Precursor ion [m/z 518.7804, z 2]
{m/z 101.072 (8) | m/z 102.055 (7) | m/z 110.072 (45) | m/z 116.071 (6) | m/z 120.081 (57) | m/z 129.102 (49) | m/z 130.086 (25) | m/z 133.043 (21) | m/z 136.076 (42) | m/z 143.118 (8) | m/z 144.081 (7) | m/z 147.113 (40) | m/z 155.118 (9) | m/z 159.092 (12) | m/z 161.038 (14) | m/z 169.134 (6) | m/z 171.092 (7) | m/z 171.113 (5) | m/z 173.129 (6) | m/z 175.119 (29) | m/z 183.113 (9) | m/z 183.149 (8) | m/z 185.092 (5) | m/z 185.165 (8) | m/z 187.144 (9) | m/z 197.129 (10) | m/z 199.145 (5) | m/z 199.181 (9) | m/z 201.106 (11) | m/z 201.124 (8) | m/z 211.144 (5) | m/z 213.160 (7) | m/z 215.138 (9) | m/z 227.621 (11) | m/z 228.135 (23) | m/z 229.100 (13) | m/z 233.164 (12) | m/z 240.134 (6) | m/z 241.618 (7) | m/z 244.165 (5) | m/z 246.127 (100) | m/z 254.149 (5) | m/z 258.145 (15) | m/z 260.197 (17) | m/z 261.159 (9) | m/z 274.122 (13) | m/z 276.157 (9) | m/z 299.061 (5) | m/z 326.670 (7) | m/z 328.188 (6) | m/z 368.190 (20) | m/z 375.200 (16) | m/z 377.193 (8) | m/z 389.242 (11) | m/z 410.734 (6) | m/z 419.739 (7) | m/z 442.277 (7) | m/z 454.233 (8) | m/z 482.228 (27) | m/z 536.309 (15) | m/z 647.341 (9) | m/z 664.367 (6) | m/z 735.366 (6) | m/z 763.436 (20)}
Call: C(+57.02)IVQFLEK
Assignment confidence: very strong
Chemical formula: C47H77N11O13S | Monoisotopic mass: 1035.5423 Da | Precursor error: +3.8 ppm | Backbone bonds with an ion: 6 of 7 | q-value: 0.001 | Termini: one end was not made by the enzyme | Residues whose order the peaks leave open: C1-I2
Assignments:
101.07: Q immonium
102.06: E immonium
120.08: F immonium
129.10: y1-H2O
130.09: y1-NH3
133.04: a1
147.11: y1
246.13: a2
258.15: y2-H2O
274.12: b2
276.16: y2
375.20: internal VQF
389.24: y3
536.31: y4
647.34: y5-NH3
664.37: y5
763.44: y6

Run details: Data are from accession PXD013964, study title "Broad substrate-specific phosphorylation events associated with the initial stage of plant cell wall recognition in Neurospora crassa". Species: Neurospora crassa. The proteins underwent trypsin digestion. Recorded on Q Exactive.